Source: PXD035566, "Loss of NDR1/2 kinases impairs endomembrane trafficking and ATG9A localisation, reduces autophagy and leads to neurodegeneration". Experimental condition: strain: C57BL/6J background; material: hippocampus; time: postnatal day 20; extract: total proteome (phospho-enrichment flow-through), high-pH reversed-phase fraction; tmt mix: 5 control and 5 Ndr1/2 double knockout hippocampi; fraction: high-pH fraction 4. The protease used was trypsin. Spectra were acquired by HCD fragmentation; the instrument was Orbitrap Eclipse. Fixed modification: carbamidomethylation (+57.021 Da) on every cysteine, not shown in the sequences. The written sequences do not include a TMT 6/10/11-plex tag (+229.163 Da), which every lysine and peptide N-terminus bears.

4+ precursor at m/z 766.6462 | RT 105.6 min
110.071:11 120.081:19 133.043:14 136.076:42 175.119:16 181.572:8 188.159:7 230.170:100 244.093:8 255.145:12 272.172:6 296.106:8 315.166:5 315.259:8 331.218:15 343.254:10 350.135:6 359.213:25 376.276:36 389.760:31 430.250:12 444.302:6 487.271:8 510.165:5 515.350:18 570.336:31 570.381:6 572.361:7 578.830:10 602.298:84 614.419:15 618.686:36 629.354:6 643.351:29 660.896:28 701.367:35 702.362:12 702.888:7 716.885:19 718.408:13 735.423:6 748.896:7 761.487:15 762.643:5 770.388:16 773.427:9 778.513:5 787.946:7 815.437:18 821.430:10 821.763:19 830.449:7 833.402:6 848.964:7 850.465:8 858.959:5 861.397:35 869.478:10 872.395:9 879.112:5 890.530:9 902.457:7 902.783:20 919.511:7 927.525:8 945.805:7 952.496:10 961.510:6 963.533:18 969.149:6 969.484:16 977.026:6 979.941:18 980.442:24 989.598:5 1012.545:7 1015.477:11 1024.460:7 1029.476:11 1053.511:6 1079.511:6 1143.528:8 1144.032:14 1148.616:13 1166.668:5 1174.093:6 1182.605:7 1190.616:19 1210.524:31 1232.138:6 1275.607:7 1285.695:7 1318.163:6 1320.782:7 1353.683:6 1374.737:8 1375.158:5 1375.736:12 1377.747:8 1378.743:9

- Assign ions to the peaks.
  120.081	immonium F
133.043	immonium C(cam)
136.076	immonium Y
230.170	tag ion
244.093	int AGD
315.166	int GTGV
331.218	a1
350.135	int YAD
359.213	b1
376.276	y1
389.760	y4(2+)
430.250	b2
487.271	b3
510.165	int CYAD
515.350	y2-NH3
602.298	b4
614.419	y3-NH3
618.686	y14(3+)
660.896	y10(2+)
701.367	b5
718.408	y11(2+)
761.487	y4-NH3
778.513	y4
787.946	y12-NH3(2+)
821.430	y19(3+)
821.763	y19(3+) M+1
833.402	a6
861.397	b6
869.478	y13-NH3(2+)
872.395	b13(2+)
890.530	y5-NH3
902.457	y22(3+)
902.783	y22(3+) M+1
927.525	y14(2+)
979.941	b16(2+)
980.442	b16(2+) M+1
989.598	y6-NH3
1024.460	b7
1029.476	b17(2+)
1143.528	b19(2+)
1144.032	b19(2+) M+1
1210.524	b9
1320.782	y10

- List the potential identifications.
  EAGDVCYADVYRDGTGVVEFVRK - high
Likely also present: ITQYLDAGGIPR, 2+, precursor 766.93. Ions: y1 175.119, y2 272.172, b2 444.302, y6 570.336, b3 572.361, b4 735.423, y9 961.510, b6 963.533, b9 1148.616, y11 1190.616